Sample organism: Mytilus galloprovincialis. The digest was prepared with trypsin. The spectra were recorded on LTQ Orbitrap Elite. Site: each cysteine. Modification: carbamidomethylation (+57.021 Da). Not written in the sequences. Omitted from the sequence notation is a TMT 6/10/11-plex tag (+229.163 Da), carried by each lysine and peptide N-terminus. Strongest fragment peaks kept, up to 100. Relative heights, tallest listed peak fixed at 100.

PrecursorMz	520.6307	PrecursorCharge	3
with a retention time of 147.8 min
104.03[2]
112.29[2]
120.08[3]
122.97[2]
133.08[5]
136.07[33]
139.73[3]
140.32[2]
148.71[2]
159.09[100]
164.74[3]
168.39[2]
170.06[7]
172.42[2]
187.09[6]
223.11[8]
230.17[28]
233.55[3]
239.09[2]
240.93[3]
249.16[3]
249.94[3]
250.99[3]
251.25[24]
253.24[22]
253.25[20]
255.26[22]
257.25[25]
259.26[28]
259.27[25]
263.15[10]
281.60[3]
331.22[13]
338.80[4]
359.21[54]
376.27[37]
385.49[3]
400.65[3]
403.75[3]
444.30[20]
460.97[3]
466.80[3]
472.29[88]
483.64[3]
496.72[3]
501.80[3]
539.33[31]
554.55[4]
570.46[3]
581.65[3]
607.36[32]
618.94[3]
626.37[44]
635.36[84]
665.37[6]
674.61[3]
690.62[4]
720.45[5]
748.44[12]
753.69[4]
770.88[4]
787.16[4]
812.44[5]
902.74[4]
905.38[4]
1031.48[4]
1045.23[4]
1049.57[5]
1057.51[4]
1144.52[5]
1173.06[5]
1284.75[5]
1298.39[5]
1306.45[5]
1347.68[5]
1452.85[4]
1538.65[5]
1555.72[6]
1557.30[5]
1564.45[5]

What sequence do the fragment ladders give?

The precursor appears at m/z 520.6307 with charge 3+; its neutral mass is 1558.870 Da.

The y series is read from the C-terminus and starts from water plus a proton (19.018):
y1 376.27: +357.25 = K(+229.16)
y2 539.33: +163.06 = Y
y3 626.37: +87.04 = S
y4 812.44: +186.07 = W
Delta (MH+ - last y): 747.44 = a stretch of undetermined residues

Beginning at a proton (1.007), read the b ions from the N-terminus:
b1 359.21: +358.20 = E with the terminal +229.16
b2 472.29: +113.08 = L/I
b3 635.36: +163.07 = Y
b4 748.44: +113.08 = L/I

The matched peptide reads ELYIWSYK and has a calculated mass of 1558.880 Da. Caveat: nothing in these steps tells L from I.

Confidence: almost certain, 99%
Fragment ions: immonium Y at 136.07; immonium W at 159.09; tag ion at 230.17; a1 at 331.22; b1 at 359.21; y1 at 376.27; a2 at 444.30; b2 at 472.29; y2 at 539.33; a3 at 607.36; y3 at 626.37; b3 at 635.36; a4 at 720.45; b4 at 748.44; y4 at 812.44